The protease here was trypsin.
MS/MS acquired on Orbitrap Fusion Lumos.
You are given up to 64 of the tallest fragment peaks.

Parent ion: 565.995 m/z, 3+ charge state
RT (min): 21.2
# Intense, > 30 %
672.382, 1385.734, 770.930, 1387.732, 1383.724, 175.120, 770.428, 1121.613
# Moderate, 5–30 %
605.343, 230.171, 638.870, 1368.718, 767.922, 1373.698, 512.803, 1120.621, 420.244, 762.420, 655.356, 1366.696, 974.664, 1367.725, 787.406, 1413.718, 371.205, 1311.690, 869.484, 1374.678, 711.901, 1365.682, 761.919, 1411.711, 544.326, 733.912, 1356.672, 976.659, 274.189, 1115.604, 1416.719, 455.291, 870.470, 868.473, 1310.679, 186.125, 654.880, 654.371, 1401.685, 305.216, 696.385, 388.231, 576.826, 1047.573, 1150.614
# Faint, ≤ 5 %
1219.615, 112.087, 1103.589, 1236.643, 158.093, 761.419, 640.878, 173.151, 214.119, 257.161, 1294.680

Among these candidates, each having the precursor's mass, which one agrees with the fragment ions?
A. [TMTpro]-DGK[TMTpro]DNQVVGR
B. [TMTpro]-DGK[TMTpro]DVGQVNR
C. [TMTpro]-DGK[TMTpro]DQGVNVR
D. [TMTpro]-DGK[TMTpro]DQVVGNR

(C)
Matched b and y ions by option: 8 for A, 10 for B, 15 for C and 10 for D.

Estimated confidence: confident
Fragment ions: 175.120: y1 +R; 274.189: y2 +V; 388.231: y3 +N; 544.326: y5 +GV; 672.382: y6 +Q; 787.406: y7 +D; 638.870: y9++ +GK[TMTpro]; 420.244: b1 +[TMTpro]-D; 455.291: b3++ +GK[TMTpro]; 512.803: b4++ +D; 576.826: b5++ +Q; 605.343: b6++ +G; 654.880: b7++ +V; 711.901: b8++ +N; 761.419: b9++ +V; 158.093: y1-NH3; 257.161: y2-NH3; 371.205: y3-NH3; 655.356: y6-NH3; 112.087: imm. R-NH3; 305.216: tag ion